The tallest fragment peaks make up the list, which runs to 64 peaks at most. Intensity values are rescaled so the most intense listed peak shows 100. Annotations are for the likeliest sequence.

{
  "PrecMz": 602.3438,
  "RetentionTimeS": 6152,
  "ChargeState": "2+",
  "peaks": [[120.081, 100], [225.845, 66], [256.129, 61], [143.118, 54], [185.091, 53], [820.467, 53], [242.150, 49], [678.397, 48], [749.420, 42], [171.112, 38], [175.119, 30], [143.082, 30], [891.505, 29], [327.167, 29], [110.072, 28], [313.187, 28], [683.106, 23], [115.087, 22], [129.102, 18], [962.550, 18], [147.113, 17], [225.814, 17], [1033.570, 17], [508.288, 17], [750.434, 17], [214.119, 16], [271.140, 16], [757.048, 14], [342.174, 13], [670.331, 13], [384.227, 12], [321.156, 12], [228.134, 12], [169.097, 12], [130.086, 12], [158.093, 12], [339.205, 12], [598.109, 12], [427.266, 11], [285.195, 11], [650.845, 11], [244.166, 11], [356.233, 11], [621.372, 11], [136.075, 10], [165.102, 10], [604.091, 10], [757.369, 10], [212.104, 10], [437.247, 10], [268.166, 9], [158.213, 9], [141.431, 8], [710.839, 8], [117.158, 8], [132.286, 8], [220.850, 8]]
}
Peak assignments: y1+ 175.119 | y3+ 437.247 | y4+ 508.288 | y5+ 621.372 | y6+ 678.397 | y7+ 749.420 | y8+ 820.467 | y9+ 891.505 | y10+ 962.550 | y11+ 1033.570 | b2+ 171.112 | b3+ 242.150 | b4+ 313.187 | b5+ 384.227 | y1-NH3+ 158.093 | y2-NH3+ 321.156 | a2+ 143.118 | int AAA 214.119 | int AAAG 271.140 | imm(Y) 136.075
Match: GIAAAAAGLAVYR
Chance of being right: 99%
Modified residues: none
Calculated mass: 1202.6772 Da
Explained intensity: 42%
Bonds covered: 10 of 12
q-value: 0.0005
From protein: SWI/SNF complex subunit SMARCC1 (SMARCC1, Q92922)
Location: 20-32
Measured neutral mass: 1202.673 Da
Order taken from the database: G1-I2, V11-Y12

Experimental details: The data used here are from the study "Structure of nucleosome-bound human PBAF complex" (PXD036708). Organism of origin: Homo sapiens. The sample: strain: Expi293F; material: purified recombinant PBAF complex bound to acetylated nucleosome; treatment: DSS cross-linking with ADP-BeF3. The enzyme used for digestion was trypsin. The instrument in this experiment was Q Exactive; ions were fragmented by HCD.